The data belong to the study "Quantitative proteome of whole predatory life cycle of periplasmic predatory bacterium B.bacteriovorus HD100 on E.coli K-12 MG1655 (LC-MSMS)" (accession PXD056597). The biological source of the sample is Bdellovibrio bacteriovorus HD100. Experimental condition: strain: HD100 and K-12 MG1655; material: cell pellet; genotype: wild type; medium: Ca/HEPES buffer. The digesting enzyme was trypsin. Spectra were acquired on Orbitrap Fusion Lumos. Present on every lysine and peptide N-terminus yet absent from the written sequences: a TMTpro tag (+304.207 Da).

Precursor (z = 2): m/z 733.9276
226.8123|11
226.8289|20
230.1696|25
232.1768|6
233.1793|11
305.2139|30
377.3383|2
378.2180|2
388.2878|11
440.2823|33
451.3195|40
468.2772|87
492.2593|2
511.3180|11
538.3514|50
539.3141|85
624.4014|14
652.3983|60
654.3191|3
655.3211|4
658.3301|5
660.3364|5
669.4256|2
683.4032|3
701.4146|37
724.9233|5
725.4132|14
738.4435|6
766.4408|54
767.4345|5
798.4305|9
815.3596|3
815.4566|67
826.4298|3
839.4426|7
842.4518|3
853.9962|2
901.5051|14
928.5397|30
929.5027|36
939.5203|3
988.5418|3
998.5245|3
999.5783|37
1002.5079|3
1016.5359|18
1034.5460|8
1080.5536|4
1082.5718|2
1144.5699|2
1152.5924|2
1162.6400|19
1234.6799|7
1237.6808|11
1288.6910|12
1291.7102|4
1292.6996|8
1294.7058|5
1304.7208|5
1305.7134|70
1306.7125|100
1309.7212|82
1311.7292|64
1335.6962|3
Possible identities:
1. YAINYSK - very high, 99%
Chemical formula: C56[13C]14H109N11[15N]4O18; Monoisotopic mass: 1465.8426 Da; Mass error: -1.3 ppm; Matched intensity: 58%; Bond coverage: 6 of 6; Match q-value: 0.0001; Measured neutral mass: 1465.841 Da; Residues the ladder does not order: none
Interpreted peaks: 305.2139 tag ion, 440.2823 a1, 451.3195 y1, 468.2772 b1, 511.3180 a2, 538.3514 y2, 539.3141 b2, 624.4014 a3, 652.3983 b3, 683.4032 y3-H2O, 701.4146 y3, 724.9233 precursor-H2O 2+, 725.4132 precursor-NH3 2+, 738.4435 a4, 766.4408 b4, 798.4305 y4-NH3, 815.4566 y4, 901.5051 a5, 928.5397 y5, 929.5027 b5, 988.5418 a6, 998.5245 b6-H2O, 999.5783 y6, 1016.5359 b6